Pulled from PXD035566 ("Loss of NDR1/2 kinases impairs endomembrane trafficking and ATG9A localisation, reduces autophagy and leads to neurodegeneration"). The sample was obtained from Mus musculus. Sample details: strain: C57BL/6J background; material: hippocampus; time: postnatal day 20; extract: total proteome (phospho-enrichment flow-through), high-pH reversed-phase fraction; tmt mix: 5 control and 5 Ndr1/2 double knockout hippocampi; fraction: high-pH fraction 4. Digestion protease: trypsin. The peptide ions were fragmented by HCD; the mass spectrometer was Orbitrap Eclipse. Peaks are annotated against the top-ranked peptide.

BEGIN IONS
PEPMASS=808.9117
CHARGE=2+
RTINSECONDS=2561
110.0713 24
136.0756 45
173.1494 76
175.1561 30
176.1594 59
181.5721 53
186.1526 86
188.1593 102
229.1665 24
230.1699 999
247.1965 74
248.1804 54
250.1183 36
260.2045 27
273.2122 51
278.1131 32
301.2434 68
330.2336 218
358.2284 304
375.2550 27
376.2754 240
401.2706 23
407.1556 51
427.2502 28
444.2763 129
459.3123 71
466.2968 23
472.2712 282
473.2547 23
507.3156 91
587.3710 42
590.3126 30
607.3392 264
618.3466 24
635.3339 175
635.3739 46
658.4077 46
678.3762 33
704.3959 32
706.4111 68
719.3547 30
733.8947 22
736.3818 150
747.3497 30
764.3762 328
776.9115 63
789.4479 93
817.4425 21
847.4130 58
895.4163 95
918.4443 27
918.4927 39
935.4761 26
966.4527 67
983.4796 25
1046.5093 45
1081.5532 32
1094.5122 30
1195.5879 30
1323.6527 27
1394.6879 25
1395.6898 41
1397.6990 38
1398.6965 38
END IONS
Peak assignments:
* 136.0756 = imm. Y
* 230.1699 = tag ion
* 250.1183 = internal NY-28
* 278.1131 = internal NY
* 330.2336 = a1
* 358.2284 = b1
* 376.2754 = y1
* 407.1556 = internal NYE
* 444.2763 = a2
* 472.2712 = b2
* 507.3156 = y2
* 607.3392 = a3
* 618.3466 = y3-17
* 635.3339 = b3
* 635.3739 = y3
* 706.4111 = y4
* 736.3818 = a4
* 747.3497 = b4-17
* 764.3762 = b4
* 776.9115 = parent-64^2+
* 789.4479 = y5-64
* 847.4130 = b5-64
* 918.4443 = b6-64
* 918.4927 = y6-64
* 1046.5093 = b7-64
* 1081.5532 = y7-64
Best hit: (+229.16)-QNYEM(+15.99)AQMK(+229.16), 95%
Modified residues: a TMT 6/10/11-plex tag on the N-terminus, oxidation on M5 and a TMT 6/10/11-plex tag on K9; Chemical formula: C63[13C]8H115N15[15N]2O21S2; Theoretical neutral mass: 1615.8104 Da; Mass error: -1.0 ppm; Intensity explained: 70%; Protein match: Liprin-alpha-2 (Ppfia2, Q8BSS9); Location: 280-288; Organism: Mus musculus; Neutral mass: 1615.809 Da; Stretches of unproven order: none